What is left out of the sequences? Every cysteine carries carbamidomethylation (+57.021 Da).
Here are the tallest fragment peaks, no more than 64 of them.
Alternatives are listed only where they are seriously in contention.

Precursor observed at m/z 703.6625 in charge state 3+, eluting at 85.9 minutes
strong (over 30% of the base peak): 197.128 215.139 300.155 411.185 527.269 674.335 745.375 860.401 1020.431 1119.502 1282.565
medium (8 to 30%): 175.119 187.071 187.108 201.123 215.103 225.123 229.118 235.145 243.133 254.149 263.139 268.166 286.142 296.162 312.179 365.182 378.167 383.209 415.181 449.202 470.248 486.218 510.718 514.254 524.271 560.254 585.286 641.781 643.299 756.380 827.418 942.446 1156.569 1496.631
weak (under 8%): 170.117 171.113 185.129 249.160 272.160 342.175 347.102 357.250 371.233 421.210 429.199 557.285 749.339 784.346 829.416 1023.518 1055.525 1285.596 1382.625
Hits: {"ELADLADVYVCDAFGSAHR": 0.99}
Monoisotopic mass: 2107.9633 Da; Explained intensity: 80%; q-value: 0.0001; Order not shown by the fragments: E1-L2, A3-D4, A6-V8
Peak identities:
  1020.431 y9
  215.139 a2
  1119.502 y10
  1282.565 y11
  527.269 y5
  745.375 y7
  411.185 b4-H2O
  860.401 y8
  300.155 int LAD
  674.335 y6
  175.119 y1
  201.123 int DL-CO
  235.145 int VY-CO
  286.142 int ADV
  243.133 b2
  229.118 int DL
  225.123 b2-H2O
  296.162 b3-H2O
  187.071 int AD
  827.418 b8
  641.781 y11^2+
  449.202 int ADVY
  263.139 int VY
  415.181 int DLAD
  378.167 int DVY
  510.718 y9^2+
  560.254 y10^2+
  470.248 y4
  312.179 y2
  383.209 y3
  524.271 b5-H2O
  187.108 int DV-CO
  215.103 int DV
  784.346 y14^2+
  185.129 int LA
  429.199 b4
  347.102 int CDA

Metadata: Conditions of this sample: organism: human gut metagenome; material: feces; clinical group: healthy; extract: protein fraction from sequential DNA/RNA/protein extraction, in-gel tryptic digest. The peptides come from proteins digested with trypsin. Instrument: Q Exactive HF.